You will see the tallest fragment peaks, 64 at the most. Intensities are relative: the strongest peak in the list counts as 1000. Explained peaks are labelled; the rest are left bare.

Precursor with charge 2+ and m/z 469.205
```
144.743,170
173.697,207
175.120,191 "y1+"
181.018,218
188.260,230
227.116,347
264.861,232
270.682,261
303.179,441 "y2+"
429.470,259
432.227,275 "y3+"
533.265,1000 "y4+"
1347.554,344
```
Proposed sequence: EQM[+15.9949]TEQR (0.99)
Formula: C35H60N12O16S
Bonds covered: 4 of 6
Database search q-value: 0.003
Precursor neutral mass: 936.395 Da
Order taken from the database: E1-M3

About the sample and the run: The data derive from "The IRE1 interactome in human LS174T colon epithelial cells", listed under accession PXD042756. Sample organism: Homo sapiens. Sample conditions: strain: LS174T; material: colon epithelial cell line. Protease for the digest: trypsin. Instrument = Q Exactive. Multiply charged fragments may be listed at their singly charged m/z, since the data were charge-deconvoluted.